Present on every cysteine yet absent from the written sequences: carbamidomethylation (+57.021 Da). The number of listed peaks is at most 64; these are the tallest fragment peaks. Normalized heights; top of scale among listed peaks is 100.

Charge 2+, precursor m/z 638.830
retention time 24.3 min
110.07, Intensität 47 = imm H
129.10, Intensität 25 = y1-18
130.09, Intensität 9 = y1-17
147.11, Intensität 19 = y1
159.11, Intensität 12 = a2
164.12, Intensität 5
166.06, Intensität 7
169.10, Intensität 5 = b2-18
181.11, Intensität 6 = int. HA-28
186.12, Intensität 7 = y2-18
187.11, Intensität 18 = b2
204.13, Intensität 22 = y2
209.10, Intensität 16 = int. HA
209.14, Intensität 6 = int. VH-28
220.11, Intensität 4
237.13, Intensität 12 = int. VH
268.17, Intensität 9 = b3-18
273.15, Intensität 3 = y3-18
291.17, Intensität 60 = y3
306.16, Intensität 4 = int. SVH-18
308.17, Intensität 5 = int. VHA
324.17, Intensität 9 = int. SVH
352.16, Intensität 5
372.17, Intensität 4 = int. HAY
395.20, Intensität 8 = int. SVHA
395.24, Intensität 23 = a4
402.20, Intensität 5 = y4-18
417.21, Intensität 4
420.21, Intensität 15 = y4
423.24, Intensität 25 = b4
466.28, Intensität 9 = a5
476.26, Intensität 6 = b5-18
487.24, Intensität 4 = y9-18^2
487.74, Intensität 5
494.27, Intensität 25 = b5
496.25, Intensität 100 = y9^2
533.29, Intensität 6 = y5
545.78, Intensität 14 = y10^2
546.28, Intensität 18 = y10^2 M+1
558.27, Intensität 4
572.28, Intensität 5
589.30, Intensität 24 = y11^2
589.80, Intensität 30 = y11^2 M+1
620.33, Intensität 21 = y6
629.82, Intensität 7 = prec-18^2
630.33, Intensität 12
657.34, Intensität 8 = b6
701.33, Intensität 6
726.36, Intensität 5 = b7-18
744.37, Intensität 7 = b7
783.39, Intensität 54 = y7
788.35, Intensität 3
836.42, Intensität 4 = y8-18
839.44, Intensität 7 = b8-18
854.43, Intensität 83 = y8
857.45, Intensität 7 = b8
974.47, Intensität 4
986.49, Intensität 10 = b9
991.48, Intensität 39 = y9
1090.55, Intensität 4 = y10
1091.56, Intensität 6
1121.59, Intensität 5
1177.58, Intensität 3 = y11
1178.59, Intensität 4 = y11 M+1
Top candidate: VSVHAYSLESGK - 0.99
Modified residues: none
Monoisotopic mass: 1275.6459 Da
Intensity explained: 92%
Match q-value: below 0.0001
Precursor neutral mass: 1275.645 Da
Residues the ladder does not order: none

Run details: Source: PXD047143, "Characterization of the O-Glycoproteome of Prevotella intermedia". Source species: Prevotella intermedia ATCC 25611 = DSM 20706. Recorded for this sample: strain: ATCC 25611. Proteins were digested with trypsin. For these measurements the instrument was Orbitrap Fusion Lumos.